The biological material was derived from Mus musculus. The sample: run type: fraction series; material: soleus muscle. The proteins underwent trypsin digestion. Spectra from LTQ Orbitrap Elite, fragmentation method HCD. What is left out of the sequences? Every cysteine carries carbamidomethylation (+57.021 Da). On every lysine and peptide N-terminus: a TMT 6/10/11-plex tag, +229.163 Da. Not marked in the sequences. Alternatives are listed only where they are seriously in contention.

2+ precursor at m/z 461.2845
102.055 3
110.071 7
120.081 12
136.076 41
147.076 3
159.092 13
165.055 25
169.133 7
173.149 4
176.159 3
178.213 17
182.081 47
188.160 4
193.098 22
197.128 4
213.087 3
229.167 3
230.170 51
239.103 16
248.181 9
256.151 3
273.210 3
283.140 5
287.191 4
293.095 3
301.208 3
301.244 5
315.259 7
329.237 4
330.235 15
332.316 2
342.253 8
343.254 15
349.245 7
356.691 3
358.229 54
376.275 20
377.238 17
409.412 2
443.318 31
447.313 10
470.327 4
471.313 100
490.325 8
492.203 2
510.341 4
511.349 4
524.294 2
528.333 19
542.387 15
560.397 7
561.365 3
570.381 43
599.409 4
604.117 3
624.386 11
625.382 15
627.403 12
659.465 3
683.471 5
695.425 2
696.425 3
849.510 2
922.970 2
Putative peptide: GALVLGY
Confidence: 98%
Calculated monoisotopic mass: 920.5534 Da
Precursor mass error: +1.1 ppm
Explained intensity: 53%
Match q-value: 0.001
From protein: Non-selective voltage-gated ion channel VDAC1 (Vdac1, Q60932)
Protein positions: 153-159
Species: Mus musculus
Specificity: one end was not made by the enzyme
What each peak is:
136.076 imm. Y
182.081 y1
230.170 cleaved tag
239.103 y2
287.191 b1
330.235 a2
358.229 b2
443.318 a3
471.313 b3
542.387 a4
570.381 b4
683.471 b5